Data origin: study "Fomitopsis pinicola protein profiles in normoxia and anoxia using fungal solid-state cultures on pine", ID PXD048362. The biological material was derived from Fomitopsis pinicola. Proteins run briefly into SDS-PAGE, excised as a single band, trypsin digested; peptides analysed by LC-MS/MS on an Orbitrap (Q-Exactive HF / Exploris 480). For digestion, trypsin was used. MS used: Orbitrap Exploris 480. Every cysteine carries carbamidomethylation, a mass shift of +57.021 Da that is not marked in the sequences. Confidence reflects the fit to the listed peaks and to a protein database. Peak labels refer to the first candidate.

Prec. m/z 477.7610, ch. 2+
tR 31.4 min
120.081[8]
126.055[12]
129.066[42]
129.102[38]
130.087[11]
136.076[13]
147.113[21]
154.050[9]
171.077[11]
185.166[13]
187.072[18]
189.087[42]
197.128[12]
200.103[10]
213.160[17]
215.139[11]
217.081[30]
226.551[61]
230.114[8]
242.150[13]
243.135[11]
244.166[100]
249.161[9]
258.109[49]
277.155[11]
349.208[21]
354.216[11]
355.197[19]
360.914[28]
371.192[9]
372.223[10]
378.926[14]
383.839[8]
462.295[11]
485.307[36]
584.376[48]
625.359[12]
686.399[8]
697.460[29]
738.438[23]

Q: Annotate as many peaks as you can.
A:
147.113  y1 +K
349.208  y3 +TT
462.295  y4 +I
625.359  y5 +Y
738.438  y6 +L
217.081  b2 +SE
129.102  y1-18
130.087  y1-17
189.087  a2
136.076  immonium Y

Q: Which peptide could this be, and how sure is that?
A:
1. SELYITTK	99%
Likely also present: AGELVIQPK, charge 2, m/z 477.78; its peaks: b2 129.066, y2 244.166, b3 258.109, b4 371.192, y3 372.223, y4 485.307, y5 584.376, y6 697.460